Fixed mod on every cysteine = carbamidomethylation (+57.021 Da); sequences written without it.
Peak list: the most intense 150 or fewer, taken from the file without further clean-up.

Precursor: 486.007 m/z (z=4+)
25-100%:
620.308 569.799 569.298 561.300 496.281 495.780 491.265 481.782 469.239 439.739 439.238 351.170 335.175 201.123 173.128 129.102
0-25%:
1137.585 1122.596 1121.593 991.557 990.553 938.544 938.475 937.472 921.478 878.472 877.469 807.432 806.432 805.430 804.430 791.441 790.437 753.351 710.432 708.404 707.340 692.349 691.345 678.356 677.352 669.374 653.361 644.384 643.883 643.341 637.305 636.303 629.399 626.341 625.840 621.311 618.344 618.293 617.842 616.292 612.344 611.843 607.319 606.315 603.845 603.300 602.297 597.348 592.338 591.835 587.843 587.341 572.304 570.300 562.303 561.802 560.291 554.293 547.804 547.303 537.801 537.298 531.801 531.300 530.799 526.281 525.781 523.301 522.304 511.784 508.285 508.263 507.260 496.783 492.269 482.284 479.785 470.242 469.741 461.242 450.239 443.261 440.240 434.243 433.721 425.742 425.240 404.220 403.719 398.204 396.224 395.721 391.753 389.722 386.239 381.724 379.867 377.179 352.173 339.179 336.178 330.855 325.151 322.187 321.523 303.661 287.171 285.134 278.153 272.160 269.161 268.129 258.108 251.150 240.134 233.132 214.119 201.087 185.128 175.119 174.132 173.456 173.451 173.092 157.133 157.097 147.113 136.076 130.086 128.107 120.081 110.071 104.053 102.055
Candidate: SIALHFHALM[Oxidation]IAEGVGMK
Confidence in the match: 0.99
Molecular formula: C87H141N23O23S2
Calculated mass: 1940.0012 Da
Bond coverage: 15 of 17
Source protein: Aldehyde oxidoreductase (SMUL_2101, A0AA86AMD8)
Protein positions: 388-405
Taxon: Sulfurospirillum multivorans
Stretches of unproven order: S1-I2, L4-H5
Fragment annotation:
mz,ion
102.055,imm E
104.053,imm M
110.071,imm H
120.081,imm F
129.102,y1-H2O
130.086,y1-NH3
147.113,y1
157.097,int. GV
157.133,int. IA-CO
173.092,int. AE-CO
173.128,a2
174.132,a2 isotope
185.128,int. IA
201.087,int. AE
201.123,b2
214.119,int. GVG
251.150,int. LH
258.108,int. AEG
272.160,b3
278.153,y2
285.134,int. HF
322.187,int. ALH
330.855,b9+++
335.175,y3
336.178,y3 isotope
379.867,b10+++
403.719,b7++
404.220,b7++ isotope
434.243,y4
439.238,b8++
439.739,b8++ isotope
440.240,b8++ 2nd isotope
491.265,y5
492.269,y5 isotope
495.780,b9++
496.281,b9++ isotope
496.783,b9++ 2nd isotope
522.304,b5
560.291,b10-H2O++
569.298,b10++
569.799,b10++ isotope
570.300,b10++ 2nd isotope
602.297,y6-H2O
603.300,y6-H2O isotope
620.308,y6
621.311,y6 isotope
625.840,b11++
626.341,b11++ isotope
669.374,b6
691.345,y7
692.349,y7 isotope
804.430,y8
805.430,y8 isotope
806.432,b7
807.432,b7 isotope
877.469,b8
878.472,b8 isotope
990.553,b9
991.557,b9 isotope
1137.585,b10

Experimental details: Organisms in this study: Sulfurospirillum multivorans and Sulfurospirillum cavolei NBRC 109482. The proteins underwent trypsin digestion. Instrument: Orbitrap Fusion; fragmentation: HCD.